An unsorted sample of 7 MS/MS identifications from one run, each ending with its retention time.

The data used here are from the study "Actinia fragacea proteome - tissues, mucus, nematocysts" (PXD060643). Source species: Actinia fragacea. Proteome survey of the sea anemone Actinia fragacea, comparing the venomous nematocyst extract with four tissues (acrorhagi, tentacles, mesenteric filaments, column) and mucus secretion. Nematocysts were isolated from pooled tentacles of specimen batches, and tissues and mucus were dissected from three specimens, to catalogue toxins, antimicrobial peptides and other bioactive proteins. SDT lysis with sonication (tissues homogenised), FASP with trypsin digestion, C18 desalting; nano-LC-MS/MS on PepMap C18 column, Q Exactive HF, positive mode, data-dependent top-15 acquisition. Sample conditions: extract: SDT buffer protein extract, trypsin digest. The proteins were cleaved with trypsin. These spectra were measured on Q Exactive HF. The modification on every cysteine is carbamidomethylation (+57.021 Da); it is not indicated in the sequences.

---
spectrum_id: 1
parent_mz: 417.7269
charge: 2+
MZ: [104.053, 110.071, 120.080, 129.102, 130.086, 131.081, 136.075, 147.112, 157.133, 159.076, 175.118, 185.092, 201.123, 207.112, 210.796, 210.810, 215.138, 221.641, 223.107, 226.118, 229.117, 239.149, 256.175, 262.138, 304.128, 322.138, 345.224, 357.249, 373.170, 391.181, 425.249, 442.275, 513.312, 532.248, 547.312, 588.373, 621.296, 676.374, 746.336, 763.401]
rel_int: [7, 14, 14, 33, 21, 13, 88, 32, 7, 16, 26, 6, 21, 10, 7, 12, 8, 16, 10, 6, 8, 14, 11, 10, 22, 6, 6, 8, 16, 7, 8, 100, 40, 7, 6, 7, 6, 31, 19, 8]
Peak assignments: [(131.081, "a2+"), (136.075, "immonium Y"), (159.076, "b2+"), (175.118, "y1+"), (221.641, "y4++"), (304.128, "b3-H2O+"), (322.138, "b3+"), (345.224, "y3+"), (425.249, "y4-NH3+"), (442.275, "y4+"), (513.312, "y5+"), (676.374, "y6+"), (763.401, "y7+")]
Sequence: ASYAPLGR [0.99]
tR = 21.8 min

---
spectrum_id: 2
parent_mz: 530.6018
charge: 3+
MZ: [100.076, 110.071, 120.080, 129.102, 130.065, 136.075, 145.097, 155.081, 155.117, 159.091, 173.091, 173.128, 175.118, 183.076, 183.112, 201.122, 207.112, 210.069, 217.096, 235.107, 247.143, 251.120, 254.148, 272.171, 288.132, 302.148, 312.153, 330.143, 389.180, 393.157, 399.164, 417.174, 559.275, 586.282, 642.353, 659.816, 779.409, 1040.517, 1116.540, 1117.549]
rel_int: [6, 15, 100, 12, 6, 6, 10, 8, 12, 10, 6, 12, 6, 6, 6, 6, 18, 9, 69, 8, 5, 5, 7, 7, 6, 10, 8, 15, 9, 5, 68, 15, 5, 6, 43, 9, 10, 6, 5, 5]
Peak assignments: [(110.071, "immonium H"), (120.080, "immonium F"), (145.097, "a2+"), (155.081, "b2-H2O+"), (173.091, "b2+"), (175.118, "y1+"), (254.148, "b3-H2O+"), (393.157, "int(FMN)"), (586.282, "y9++"), (642.353, "y5+"), (659.816, "y10++"), (779.409, "y6+"), (1040.517, "y8+")]
Sequence: ATVFMNFHPELQR [0.99]
tR = 48.5 min

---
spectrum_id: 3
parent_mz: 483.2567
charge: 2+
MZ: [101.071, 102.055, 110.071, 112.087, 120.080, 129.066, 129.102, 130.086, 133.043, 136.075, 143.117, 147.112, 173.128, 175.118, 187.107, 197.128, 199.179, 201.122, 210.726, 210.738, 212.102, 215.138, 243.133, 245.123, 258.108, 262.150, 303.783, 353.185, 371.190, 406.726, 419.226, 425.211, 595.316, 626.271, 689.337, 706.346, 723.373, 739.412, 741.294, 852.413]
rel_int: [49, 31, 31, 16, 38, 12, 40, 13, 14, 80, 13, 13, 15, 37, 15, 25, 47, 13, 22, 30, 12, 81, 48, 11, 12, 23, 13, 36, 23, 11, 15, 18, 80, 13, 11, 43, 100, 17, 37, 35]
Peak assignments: [(101.071, "immonium Q"), (102.055, "immonium E"), (112.087, "immonium R-NH3"), (136.075, "immonium Y"), (175.118, "y1+"), (215.138, "a2+"), (243.133, "b2+"), (245.123, "y2-NH3+"), (258.108, "int(EQ)"), (262.150, "y2+"), (353.185, "b3-H2O+"), (371.190, "b3+"), (425.211, "y3+"), (595.316, "y5+"), (706.346, "y6-NH3+"), (723.373, "y6+"), (852.413, "y7+")]
Sequence: LEQLGYSR [0.99]
tR = 23.9 min

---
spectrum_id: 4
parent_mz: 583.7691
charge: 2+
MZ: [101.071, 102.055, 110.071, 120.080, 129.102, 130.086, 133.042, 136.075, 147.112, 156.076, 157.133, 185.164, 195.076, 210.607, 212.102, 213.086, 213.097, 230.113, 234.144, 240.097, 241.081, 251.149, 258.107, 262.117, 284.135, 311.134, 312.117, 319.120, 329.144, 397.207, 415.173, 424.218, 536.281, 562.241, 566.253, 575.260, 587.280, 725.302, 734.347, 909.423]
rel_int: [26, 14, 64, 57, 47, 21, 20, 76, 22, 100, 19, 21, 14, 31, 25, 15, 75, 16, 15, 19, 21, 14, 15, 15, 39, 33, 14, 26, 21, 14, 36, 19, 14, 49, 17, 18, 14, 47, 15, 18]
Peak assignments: [(101.071, "a1+"), (102.055, "immonium E"), (110.071, "immonium H"), (120.080, "immonium F"), (136.075, "immonium Y"), (156.076, "y1+"), (213.097, "y2+"), (230.113, "a2+"), (240.097, "b2-H2O+"), (241.081, "b2-NH3+"), (258.107, "b2+"), (284.135, "y3+"), (311.134, "b3-H2O+"), (312.117, "b3-NH3+"), (329.144, "b3+"), (415.173, "y4+"), (424.218, "b4-H2O+"), (562.241, "y5+"), (587.280, "b5-H2O+"), (725.302, "y6+"), (734.347, "b6-H2O+"), (909.423, "y8+")]
Sequence: QEAIYFMAGH [0.99]
tR = 47.0 min

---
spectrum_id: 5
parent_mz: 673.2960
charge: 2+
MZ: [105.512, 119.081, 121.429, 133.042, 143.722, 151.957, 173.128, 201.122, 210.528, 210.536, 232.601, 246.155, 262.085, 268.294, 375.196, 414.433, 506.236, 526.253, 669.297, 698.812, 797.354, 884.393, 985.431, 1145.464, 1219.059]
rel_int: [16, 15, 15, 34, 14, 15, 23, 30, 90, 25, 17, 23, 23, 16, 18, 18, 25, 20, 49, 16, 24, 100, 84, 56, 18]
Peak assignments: [(133.042, "immonium C(cam)"), (173.128, "a2+"), (201.122, "b2+"), (246.155, "y2+"), (262.085, "int(TC)"), (375.196, "y3+"), (506.236, "y4+"), (669.297, "y5+"), (797.354, "y6+"), (884.393, "y7+"), (985.431, "y8+"), (1145.464, "y9+")]
Sequence: VTCTSQYMEAR [0.99]
tR = 22.3 min

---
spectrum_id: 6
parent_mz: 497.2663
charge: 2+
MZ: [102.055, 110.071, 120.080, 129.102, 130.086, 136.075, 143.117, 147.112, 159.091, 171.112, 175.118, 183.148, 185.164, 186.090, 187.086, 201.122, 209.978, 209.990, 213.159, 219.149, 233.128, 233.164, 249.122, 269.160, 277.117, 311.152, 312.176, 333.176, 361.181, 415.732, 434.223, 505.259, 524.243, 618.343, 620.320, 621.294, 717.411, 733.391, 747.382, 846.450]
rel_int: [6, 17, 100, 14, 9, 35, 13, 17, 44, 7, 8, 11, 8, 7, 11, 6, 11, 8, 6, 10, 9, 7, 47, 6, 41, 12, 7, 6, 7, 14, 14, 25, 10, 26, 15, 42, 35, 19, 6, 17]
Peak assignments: [(102.055, "immonium E"), (120.080, "immonium F"), (129.102, "y1-H2O+"), (130.086, "y1-NH3+"), (147.112, "y1+"), (185.164, "int(VL-CO)"), (213.159, "int(VL)"), (249.122, "a2+"), (277.117, "b2+"), (333.176, "y3+"), (434.223, "y4+"), (505.259, "y5+"), (618.343, "y6+"), (717.411, "y7+"), (846.450, "y8+")]
Sequence: FEVLATGEK [0.99]
tR = 31.5 min

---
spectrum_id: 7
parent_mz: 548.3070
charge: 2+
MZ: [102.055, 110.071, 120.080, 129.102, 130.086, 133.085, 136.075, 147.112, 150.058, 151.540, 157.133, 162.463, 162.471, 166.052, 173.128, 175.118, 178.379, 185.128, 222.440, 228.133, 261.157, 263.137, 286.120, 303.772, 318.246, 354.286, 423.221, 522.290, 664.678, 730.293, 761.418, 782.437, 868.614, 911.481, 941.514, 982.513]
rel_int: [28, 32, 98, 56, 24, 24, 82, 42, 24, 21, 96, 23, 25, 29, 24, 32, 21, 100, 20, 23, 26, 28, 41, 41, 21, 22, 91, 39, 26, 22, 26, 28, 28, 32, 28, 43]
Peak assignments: [(102.055, "immonium E"), (120.080, "immonium F"), (129.102, "y1-H2O+"), (130.086, "y1-NH3+"), (147.112, "y1+"), (157.133, "a2+"), (185.128, "b2+"), (261.157, "int(FL)"), (423.221, "y3+"), (522.290, "y4+"), (782.437, "y6+"), (911.481, "y7+"), (982.513, "y8+")]
Sequence: LAEFLVFEK [0.99]
tR = 60.1 min